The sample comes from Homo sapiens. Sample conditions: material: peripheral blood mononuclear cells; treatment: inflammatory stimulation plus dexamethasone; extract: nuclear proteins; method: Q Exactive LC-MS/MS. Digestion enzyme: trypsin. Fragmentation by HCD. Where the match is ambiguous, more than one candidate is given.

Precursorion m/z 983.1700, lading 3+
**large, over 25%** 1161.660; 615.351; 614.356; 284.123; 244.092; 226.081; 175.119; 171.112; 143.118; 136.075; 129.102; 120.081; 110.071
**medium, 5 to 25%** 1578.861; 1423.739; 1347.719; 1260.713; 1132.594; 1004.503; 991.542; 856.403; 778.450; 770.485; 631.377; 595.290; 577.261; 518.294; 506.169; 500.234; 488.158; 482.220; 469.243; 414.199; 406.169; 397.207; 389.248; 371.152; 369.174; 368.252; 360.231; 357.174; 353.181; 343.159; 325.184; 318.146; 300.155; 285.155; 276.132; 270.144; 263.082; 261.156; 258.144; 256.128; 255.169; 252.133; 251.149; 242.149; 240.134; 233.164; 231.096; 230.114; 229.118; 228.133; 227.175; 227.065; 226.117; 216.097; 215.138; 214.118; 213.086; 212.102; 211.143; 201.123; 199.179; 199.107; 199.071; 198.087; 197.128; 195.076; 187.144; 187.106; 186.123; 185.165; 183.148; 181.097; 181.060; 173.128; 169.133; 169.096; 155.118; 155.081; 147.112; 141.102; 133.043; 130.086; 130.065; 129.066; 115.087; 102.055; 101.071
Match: AVENPTATEIQDVC[Carbamidomethyl]SAVGLNVFLEKNK selected as M+1 - 90%
PTMs: carbamidomethylation on C14 | Elemental formula: C127H208N34O44S | Calculated monoisotopic mass: 2945.4804 Da | Matched intensity: 44% | Cleavages seen: 13 of 26 | Measured neutral mass: 2946.488 Da (M+1 peak) | Residues whose order the peaks leave open: A1-V2, P5-A7, T8-A16, G18-L19, N20-V21
Fragment assignments: 147.112 y1, 261.156 y2, 389.248 y3, 518.294 y4, 631.377 y5, 778.450 y6, 991.542 y8, 1161.660 y10, 1260.713 y11, 1132.594 y20++, 171.112 b2, 300.155 b3, 414.199 b4, 129.102 y1-H2O, 130.086 y1-NH3, 614.356 y5-NH3, 143.118 a2, 228.133 int(AVG), 240.134 int(SAV-H2O), 252.133 int(PTA-H2O), 258.144 int(SAV), 270.144 int(PTA), 285.155 int(GLN), 343.159 int(VEN), 357.174 int(IQD), 360.231 int(VFL), 500.234 int(PTATE), 101.071 immonium Q, 102.055 immonium E, 120.081 immonium F, 133.043 immonium C(cam)